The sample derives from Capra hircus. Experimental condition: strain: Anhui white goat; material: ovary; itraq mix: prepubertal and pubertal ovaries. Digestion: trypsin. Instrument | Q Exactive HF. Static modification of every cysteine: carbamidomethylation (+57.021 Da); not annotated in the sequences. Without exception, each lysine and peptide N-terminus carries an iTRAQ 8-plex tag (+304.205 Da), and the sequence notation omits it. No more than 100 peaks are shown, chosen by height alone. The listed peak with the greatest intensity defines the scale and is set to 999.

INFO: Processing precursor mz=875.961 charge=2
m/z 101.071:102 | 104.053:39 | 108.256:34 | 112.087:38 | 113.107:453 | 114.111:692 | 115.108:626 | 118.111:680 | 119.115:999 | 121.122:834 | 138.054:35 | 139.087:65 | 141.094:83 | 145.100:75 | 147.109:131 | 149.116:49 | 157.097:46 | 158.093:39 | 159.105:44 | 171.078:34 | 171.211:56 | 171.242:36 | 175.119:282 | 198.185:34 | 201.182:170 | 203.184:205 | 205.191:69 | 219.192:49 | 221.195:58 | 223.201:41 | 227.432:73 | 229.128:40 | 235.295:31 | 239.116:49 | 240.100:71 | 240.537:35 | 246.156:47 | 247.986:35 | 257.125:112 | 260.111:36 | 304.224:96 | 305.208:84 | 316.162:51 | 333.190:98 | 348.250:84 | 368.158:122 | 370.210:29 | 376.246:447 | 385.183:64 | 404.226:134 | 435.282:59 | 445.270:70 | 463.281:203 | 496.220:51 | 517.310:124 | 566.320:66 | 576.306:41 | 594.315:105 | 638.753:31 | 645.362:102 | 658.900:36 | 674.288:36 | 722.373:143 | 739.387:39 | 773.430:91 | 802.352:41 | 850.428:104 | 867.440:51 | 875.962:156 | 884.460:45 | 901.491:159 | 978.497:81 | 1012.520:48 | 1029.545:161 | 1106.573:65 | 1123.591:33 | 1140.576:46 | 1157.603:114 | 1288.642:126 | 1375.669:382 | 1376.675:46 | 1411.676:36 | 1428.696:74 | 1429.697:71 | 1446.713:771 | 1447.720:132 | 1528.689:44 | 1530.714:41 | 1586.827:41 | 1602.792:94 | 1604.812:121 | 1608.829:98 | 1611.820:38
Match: ASMQQQQQLASAR
Confidence: 0.99
Share of listed intensity explained: 69%; Source protein: Chromatin target of PRMT1 (CHTOP, A0A452FYX4); Organism: Capra hircus; Precursor neutral mass: 1749.907 Da; Residues the ladder does not order: none
Fragment matches:
ion	m/z
immonium Q	101.071
immonium M	104.053
immonium R-NH3	112.087
reporter ion	113.107
reporter ion	114.111
reporter ion	115.108
reporter ion	118.111
reporter ion	119.115
reporter ion	121.122
y(1)-NH3	158.093
y(1)	175.119
y(2)-NH3	229.128
y(2)	246.156
internal QQ	257.125
y(3)-NH3	316.162
y(3)	333.190
a(1)	348.250
internal QQL	370.210
b(1)	376.246
internal QQQ	385.183
y(4)	404.226
a(2)	435.282
b(2)-H2O	445.270
b(2)	463.281
y(5)	517.310
a(3)	566.320
b(3)-H2O	576.306
b(3)	594.315
y(6)	645.362
b(4)	722.373
y(7)	773.430
b(5)	850.428
p-NH3²⁺	867.440
p²⁺	875.962
y(8)-NH3	884.460
y(8)	901.491
b(6)	978.497
y(9)-NH3	1012.520
y(9)	1029.545
b(7)	1106.573
y(10)-NH3	1140.576
y(10)	1157.603
y(11)	1288.642
y(12)	1375.669
y(12) 13C	1376.675